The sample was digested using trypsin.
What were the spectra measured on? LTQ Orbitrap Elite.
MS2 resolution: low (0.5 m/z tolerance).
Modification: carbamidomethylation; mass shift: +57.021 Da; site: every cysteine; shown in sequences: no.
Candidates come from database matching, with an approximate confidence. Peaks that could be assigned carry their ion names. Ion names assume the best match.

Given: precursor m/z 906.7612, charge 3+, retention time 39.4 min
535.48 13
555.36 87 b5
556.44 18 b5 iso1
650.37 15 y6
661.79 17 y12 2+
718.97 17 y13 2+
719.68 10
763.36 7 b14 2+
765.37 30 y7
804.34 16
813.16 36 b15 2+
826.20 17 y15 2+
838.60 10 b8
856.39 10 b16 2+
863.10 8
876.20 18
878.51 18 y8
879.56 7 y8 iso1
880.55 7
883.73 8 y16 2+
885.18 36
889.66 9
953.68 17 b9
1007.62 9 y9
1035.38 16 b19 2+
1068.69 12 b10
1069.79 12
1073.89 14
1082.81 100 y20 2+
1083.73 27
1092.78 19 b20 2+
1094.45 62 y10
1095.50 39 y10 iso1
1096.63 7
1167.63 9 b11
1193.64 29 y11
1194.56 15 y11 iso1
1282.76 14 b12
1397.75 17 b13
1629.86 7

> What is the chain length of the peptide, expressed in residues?
Residues: 25.

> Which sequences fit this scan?
LRLGDPSVDDVDDKVSEIDDSDASR
Match probability: 99%

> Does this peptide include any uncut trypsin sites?
It contains 2, located after R2 and K14.